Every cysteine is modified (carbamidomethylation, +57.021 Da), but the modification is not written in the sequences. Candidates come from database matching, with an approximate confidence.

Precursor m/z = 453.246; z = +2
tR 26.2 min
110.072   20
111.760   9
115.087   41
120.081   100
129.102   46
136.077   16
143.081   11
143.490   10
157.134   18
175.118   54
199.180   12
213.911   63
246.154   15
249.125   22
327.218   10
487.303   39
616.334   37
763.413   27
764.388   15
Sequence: AAFEQLAR
Conf.: 99%
Elemental formula: C40H64N12O12
Explained intensity: 57%
Cleavages seen: 5 of 7
Source protein: Transcriptional regulator MraZ (mraZ, P9WJN9)
Position in protein: 46-53
Organism: Mycobacterium tuberculosis
Observed mass: 904.477 Da
Residues whose order the peaks leave open: Q5-L6
Peak labels:
| m/z | ion |
|---|---|
| 115.087 | a2+ |
| 120.081 | imm. F |
| 143.081 | b2+ |
| 175.118 | y1+ |
| 246.154 | y2+ |
| 487.303 | y4+ |
| 616.334 | y5+ |
| 763.413 | y6+ |

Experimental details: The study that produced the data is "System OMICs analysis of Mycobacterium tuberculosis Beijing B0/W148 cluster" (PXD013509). Sample from Mycobacterium tuberculosis. Conditions of this sample: material: cells; medium: Middlebrook 7H9 with OADC; extract: whole-cell lysate, in-gel trypsin digest. Cleavage enzyme: trypsin. MS used: Q Exactive.